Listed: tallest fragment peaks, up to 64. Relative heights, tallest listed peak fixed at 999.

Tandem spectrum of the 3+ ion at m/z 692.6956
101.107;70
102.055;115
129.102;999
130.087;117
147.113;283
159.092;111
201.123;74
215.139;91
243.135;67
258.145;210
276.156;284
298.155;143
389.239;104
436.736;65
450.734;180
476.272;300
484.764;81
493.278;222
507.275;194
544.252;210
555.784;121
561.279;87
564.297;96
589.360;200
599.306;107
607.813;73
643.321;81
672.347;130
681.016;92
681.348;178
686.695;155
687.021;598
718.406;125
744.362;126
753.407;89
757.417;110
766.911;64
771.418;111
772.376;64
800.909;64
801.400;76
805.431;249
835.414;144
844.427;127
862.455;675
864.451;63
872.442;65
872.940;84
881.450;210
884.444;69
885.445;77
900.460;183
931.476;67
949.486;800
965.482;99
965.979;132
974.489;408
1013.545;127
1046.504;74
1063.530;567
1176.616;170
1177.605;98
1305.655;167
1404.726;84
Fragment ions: 147.113 [y_1]; 276.156 [y_2]; 389.239 [y_3]; 476.272 [y_4]; 589.360 [y_5]; 718.406 [y_6]; 805.431 [y_7]; 862.455 [y_8]; 949.486 [y_9]; 1063.530 [y_10]; 1176.616 [y_11]; 1305.655 [y_12]; 1404.726 [y_13]; 766.911 [y_14²⁺]; 881.450 [y_16²⁺]; 974.489 [y_17²⁺]; 544.252 [b_4]; 672.347 [b_5]; 771.418 [b_6]; 900.460 [b_7]; 450.734 [b_7²⁺]; 1013.545 [b_8]; 507.275 [b_8²⁺]; 564.297 [b_9²⁺]; 607.813 [b_10²⁺]; 744.362 [b_13²⁺]; 800.909 [b_14²⁺]; 844.427 [b_15²⁺]; 965.482 [b_17²⁺]; 129.102 [y_1-H2O]; 130.087 [y_1-NH3]; 258.145 [y_2-H2O]; 931.476 [y_9-H2O]; 1046.504 [y_10-NH3]; 872.442 [y_16-H2O²⁺]; 872.940 [y_16-NH3²⁺]; 965.979 [y_17-NH3²⁺]; 298.155 [b_2-NH3]; 753.407 [b_6-H2O]; 555.784 [b_9-NH3²⁺]; 599.306 [b_10-NH3²⁺]; 835.414 [b_15-H2O²⁺]; 101.107 [a_1]; 686.695 [precursor-H2O³⁺]; 687.021 [precursor-NH3³⁺]; 201.123 [int. LS]; 215.139 [int. EL-CO]; 243.135 [int. EL]; 102.055 [Imm-E]; 159.092 [Imm-W]
Call: KWNDKVELNSGSELSIEK, probability 0.99
Mods: none; Calculated mass: 2075.0535 Da; Precursor mass error: +5.5 ppm; Cleavages seen: 16 of 17; From protein: Replication protein A (rpa, Q6LYF9); Taxon: Methanococcus maripaludis; Order taken from the database: N3-D4

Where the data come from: The study's record names Nitratidesulfovibrio vulgaris str. Hildenborough and Methanococcus maripaludis S2. Protease used: trypsin. Mass spectrometer Orbitrap Exploris 480, fragmentation HCD.